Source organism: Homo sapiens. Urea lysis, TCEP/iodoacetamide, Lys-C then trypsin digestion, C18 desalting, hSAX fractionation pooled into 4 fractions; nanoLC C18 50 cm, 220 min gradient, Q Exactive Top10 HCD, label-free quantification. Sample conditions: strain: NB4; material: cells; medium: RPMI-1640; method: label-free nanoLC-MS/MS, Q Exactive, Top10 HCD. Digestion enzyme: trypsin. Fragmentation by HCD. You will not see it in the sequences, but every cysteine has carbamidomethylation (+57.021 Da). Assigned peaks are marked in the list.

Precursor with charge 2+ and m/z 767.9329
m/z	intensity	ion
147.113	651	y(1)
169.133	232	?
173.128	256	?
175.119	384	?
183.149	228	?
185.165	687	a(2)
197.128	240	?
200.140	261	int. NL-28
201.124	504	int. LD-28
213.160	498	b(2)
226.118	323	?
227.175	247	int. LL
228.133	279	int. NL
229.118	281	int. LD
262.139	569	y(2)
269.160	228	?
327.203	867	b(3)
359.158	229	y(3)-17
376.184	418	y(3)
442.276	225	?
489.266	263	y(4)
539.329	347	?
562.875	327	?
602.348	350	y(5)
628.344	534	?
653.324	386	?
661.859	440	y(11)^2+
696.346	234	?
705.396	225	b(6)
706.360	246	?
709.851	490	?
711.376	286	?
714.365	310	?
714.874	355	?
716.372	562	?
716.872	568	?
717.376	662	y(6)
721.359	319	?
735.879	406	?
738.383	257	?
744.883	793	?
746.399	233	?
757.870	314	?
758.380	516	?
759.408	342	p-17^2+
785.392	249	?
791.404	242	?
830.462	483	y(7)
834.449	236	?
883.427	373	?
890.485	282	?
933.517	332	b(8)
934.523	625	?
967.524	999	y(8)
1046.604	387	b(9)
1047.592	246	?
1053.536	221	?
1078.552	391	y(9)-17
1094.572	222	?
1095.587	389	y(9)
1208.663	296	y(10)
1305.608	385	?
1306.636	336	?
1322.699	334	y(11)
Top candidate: LVNLQHLDLLNN(deam)K (very strong)
Modified residues: deamidation on N12 | Error: -0.2 ppm | Matched intensity: 47% | Bond coverage: 11 of 12 | From protein: Leucine-rich repeat-containing protein 59 (LRRC59, Q96AG4) | Species: Homo sapiens | Precursor neutral mass: 1533.851 Da | Order not shown by the fragments: L1-V2